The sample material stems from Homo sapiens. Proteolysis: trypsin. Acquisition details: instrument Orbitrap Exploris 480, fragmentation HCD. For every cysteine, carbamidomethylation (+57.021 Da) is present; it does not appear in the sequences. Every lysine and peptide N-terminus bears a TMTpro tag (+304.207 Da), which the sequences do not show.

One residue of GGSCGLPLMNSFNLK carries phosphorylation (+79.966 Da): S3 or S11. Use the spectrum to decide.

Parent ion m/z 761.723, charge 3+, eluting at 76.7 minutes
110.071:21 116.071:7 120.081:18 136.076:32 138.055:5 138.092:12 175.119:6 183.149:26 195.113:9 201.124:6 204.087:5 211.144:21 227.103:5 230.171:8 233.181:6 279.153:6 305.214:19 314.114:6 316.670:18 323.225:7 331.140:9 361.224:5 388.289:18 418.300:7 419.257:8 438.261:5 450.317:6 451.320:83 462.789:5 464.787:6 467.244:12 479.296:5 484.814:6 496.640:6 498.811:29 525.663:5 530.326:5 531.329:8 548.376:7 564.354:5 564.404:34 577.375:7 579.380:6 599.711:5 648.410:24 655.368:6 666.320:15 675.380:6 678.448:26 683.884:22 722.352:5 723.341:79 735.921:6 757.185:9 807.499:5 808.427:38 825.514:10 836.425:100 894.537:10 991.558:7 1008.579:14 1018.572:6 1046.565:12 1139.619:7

The ions b4 at 666.320, b5 at 723.341 and b6 at 836.425 fit S11 and not S3. Result: site S11, GGSCGLPLMNS(+79.97)FNLK.

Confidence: secure, 99%
Labelled peaks:
836.425: b6
451.320: y1
723.341: b5
808.427: a6
564.404: y2
678.448: y3
183.149: LP-CO internal
211.144: LP internal
305.214: whole tag
120.081: imm. F
666.320: b4
1008.579: y6-H3PO4
1046.565: b8
894.537: y5-H3PO4
825.514: y4
331.140: CGL internal
419.257: b2
1139.619: y7-H3PO4
1018.572: a8
675.380: y9-H3PO4++